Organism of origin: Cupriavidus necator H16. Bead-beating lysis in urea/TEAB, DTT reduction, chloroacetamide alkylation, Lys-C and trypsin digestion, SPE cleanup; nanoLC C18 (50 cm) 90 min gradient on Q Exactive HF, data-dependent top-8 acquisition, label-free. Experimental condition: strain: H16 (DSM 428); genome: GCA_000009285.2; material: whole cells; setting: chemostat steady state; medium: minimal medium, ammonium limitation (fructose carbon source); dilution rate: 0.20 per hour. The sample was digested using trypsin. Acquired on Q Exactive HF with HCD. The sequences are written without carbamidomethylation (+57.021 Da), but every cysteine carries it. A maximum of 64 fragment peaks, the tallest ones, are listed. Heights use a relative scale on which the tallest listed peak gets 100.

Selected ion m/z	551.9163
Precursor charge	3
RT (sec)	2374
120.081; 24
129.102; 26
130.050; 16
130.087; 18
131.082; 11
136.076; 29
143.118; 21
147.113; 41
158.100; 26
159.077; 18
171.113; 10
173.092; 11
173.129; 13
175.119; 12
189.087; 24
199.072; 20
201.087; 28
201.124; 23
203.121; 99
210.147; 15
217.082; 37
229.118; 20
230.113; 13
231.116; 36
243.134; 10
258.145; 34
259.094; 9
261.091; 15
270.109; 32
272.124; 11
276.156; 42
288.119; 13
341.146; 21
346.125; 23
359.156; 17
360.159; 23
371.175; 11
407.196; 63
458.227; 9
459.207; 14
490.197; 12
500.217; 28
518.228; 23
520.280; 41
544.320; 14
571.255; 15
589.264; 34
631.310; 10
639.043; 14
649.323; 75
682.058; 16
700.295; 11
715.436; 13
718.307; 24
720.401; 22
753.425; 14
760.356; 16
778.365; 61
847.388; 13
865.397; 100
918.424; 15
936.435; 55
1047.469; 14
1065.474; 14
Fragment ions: [(147.113, "y(1) +K"), (276.156, "y(2) +E"), (407.196, "y(3) +M"), (520.280, "y(4) +L"), (649.323, "y(5) +E"), (778.365, "y(6) +E"), (865.397, "y(7) +S"), (936.435, "y(8) +A"), (1065.474, "y(9) +E"), (231.116, "b(2) +MV"), (360.159, "b(3) +E"), (518.228, "b(5) +SA"), (589.264, "b(6) +A"), (718.307, "b(7) +E"), (129.102, "y(1)-H2O"), (130.087, "y(1)-NH3"), (258.145, "y(2)-H2O"), (631.310, "y(5)-H2O"), (760.356, "y(6)-H2O"), (847.388, "y(7)-H2O"), (918.424, "y(8)-H2O"), (1047.469, "y(9)-H2O"), (500.217, "b(5)-H2O"), (571.255, "b(6)-H2O"), (700.295, "b(7)-H2O"), (203.121, "a(2)"), (131.082, "internal-SA-CO"), (159.077, "internal-SA"), (173.092, "internal-AE-CO"), (189.087, "internal-ES-CO"), (199.072, "internal-ES-H2O"), (201.087, "internal-AE"), (201.124, "internal-VE-CO"), (217.082, "internal-ES"), (229.118, "internal-VE"), (230.113, "internal-SAA"), (243.134, "internal-EL"), (259.094, "internal-EE"), (261.091, "internal-ME"), (270.109, "internal-ESA-H2O"), (272.124, "internal-AAE"), (288.119, "internal-ESA"), (346.125, "internal-SEE"), (359.156, "internal-ESAA"), (459.207, "internal-SEEL")]
Sequence: MVESAAEASEELMEK
Match confidence: very strong
Other candidates: none
PTMs: none
Elemental formula: C67H112N16O28S2
Calculated monoisotopic mass: 1652.7273 Da
Cleavages seen: 12 of 14
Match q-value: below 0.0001
Source protein: Elongation factor G (fusA, Q0K611)
Location: 222-236
Protein's organism: Cupriavidus necator
Order not fixed by the main ion series: M1-V2, S4-A5